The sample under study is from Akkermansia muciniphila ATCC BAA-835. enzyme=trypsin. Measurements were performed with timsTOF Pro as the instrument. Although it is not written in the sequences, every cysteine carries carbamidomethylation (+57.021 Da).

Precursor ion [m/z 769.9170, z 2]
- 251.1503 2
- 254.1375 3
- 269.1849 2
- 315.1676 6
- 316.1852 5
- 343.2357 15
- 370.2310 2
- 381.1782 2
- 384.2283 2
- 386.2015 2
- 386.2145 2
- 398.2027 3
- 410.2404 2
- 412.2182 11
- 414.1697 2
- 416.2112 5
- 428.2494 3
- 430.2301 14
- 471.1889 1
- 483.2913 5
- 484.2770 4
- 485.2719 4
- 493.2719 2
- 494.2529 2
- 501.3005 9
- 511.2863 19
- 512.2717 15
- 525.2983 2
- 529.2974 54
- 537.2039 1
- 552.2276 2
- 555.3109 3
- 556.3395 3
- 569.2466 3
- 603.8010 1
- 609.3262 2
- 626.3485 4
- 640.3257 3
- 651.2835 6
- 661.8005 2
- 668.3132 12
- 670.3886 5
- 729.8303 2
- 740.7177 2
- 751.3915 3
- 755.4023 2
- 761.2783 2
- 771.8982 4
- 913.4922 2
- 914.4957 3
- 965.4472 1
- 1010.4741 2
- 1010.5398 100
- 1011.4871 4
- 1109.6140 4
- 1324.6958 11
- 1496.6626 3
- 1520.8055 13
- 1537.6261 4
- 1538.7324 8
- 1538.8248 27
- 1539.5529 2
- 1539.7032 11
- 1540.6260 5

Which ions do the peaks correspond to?
315.1676 (internal-TNV); 316.1852 (b3); 343.2357 (y3); 410.2404 (internal-NVPV); 412.2182 (b4-H2O); 428.2494 (internal-LTNV); 430.2301 (b4); 501.3005 (a5); 511.2863 (b5-H2O); 512.2717 (b5-NH3); 529.2974 (b5); 555.3109 (y10(2+)); 556.3395 (y5); 569.2466 (internal-PGWNN); 609.3262 (b6-NH3); 626.3485 (b6); 668.3132 (internal-PGWNNV); 670.3886 (y6); 913.4922 (y8); 1010.5398 (y9); 1109.6140 (y10); 1324.6958 (y12); 1538.8248 (parent)

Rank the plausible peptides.
TLTNVPGWNNVPVK
Confidence in the match: 99%